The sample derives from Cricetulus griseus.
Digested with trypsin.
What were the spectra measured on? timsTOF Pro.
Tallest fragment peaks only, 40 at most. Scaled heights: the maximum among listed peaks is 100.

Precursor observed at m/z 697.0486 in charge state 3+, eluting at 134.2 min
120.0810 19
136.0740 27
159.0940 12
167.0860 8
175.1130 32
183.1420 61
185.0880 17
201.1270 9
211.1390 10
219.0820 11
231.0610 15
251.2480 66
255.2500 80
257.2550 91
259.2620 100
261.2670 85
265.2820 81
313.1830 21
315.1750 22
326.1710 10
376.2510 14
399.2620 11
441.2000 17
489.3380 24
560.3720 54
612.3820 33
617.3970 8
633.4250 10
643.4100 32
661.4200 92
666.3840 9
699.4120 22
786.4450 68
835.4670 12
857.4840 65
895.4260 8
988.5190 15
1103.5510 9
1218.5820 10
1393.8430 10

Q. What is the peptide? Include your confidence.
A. [+304.2071]-ALATPLDDMASSPIQVR
ID confidence: very high, 99%

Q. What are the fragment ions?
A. 326.17 (internal PLD), 376.25 (b1+), 441.20 (internal PLDD), 489.34 (b2+), 560.37 (b3+), 612.38 (y5+), 633.43 (a4+), 643.41 (b4-H2O+), 661.42 (b4+), 699.41 (y6+), 786.45 (y7+), 857.48 (y8+), 988.52 (y9+), 1103.55 (y10+), 1218.58 (y11+)